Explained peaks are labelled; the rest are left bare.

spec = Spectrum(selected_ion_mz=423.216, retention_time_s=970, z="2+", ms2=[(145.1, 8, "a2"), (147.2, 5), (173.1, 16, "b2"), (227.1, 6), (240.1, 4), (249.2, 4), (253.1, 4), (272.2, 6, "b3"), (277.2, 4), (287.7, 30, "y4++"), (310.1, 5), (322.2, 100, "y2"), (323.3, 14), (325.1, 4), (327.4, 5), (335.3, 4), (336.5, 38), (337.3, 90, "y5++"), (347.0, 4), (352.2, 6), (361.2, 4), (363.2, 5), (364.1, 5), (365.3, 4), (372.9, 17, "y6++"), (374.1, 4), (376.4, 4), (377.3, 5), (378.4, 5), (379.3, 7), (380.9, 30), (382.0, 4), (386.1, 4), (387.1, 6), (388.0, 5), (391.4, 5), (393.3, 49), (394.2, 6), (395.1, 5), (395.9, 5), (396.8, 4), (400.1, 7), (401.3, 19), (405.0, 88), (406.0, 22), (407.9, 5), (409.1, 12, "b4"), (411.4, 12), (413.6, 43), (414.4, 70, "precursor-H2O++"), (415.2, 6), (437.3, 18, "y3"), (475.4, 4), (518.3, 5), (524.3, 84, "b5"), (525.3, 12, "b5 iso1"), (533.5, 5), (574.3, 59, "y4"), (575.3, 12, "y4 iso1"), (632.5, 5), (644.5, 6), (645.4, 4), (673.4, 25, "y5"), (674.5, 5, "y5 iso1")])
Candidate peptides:
1) TAVHDFR (99%)
Molecular formula: C37H56N12O11
Monoisotopic mass: 844.4192 Da

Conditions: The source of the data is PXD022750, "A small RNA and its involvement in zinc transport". The sample comes from Haloferax volcanii. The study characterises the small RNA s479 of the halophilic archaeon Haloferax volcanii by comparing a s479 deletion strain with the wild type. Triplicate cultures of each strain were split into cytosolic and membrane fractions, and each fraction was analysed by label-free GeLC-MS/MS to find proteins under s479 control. Sample details: strain: H66; genotype: wild type; material: cells; extract: cytosolic fraction; medium: Hv-Ca medium with uracil; time: exponential phase (OD650 0.6-0.74). The peptides result from digestion with trypsin. Instrument used: LTQ Orbitrap Velos. Fragmentation used: CID. Fragment tolerance: 0.5 m/z.